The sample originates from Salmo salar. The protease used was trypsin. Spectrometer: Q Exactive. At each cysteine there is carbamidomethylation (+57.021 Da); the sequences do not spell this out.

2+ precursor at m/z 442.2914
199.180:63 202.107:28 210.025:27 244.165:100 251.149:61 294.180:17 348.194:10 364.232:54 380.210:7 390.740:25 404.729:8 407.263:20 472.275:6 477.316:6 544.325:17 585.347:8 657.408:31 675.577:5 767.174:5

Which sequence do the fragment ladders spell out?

Precursor m/z 442.2914, charge 2+, neutral mass 882.568 Da.

We read the y series from the C-terminus, starting from water plus a proton (19.018):
y2 294.180: +275.162 = tentatively F + K, order unknown
y3 407.263: +113.083 = L/I
y4 544.325: +137.062 = H
y5 657.408: +113.083 = L/I
What remains between the final y ion and the whole peptide (MH+)? 226.17 = possibly L/I + L/I

From these steps alone: {226.17}LHL{275.162}. Any L could be I.

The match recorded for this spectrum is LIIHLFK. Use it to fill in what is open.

The gap of 226.17 is LI, calculated 226.168.
The gap of 275.162 is FK, calculated 275.163.
Calculated mass 882.569 Da; observed 882.568 Da.

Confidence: 95%
Annotation: 199.180 a2, 294.180 y2, 364.232 IIH internal, 407.263 y3, 477.316 b4, 544.325 y4, 657.408 y5